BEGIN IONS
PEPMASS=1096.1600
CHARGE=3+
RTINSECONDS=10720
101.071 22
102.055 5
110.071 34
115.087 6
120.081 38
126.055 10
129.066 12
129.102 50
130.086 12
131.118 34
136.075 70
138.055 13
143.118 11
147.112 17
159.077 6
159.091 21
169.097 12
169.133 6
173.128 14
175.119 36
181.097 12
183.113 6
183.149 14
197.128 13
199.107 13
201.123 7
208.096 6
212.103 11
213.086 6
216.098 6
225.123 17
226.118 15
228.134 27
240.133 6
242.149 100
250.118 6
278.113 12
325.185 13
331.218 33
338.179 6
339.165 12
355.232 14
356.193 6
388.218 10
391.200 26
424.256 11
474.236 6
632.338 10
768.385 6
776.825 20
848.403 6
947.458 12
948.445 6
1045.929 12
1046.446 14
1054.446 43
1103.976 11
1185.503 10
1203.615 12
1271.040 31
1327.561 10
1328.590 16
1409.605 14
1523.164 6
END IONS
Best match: LQLNYLGN(deam)YVPNGWTPEGGC(cam)GFC(cam)NQDRR (prob. 0.55); alternatively LQLN(deam)YLGNYVPNGWTPEGGC(cam)GFC(cam)NQDRR (prob. 0.20); alternatively LQLNYLGNYVPNGWTPEGGC(cam)GFC(cam)NQDRR with an M+1 precursor (prob. 0.15)
Species: Homo sapiens
Peak annotations, taking the likeliest candidate:
mz,ion
101.071,Imm-Q
102.055,Imm-E
120.081,Imm-F
136.075,Imm-Y
159.091,Imm-W
169.133,int VP-CO
175.119,y1
181.097,int TP-H2O
197.128,int VP
199.107,int TP
212.103,int PN
225.123,b2-NH3
228.134,int LN
242.149,b2
250.118,int NY-CO
278.113,int NY
331.218,y2
355.232,b3
356.193,int QLN
391.200,int LNY
474.236,int YVPN
632.338,b5
776.825,y13²⁺
1045.929,y18-NH3²⁺
1054.446,y18²⁺
1103.976,y19²⁺
1185.503,y20²⁺
1409.605,y24²⁺
1523.164,y26²⁺

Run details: The sample material stems from Homo sapiens. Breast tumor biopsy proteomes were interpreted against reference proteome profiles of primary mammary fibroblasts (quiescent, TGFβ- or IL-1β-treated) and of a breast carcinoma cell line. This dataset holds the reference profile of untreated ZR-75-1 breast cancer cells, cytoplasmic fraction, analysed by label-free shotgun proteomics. For digestion, trypsin was used. Acquired with HCD fragmentation.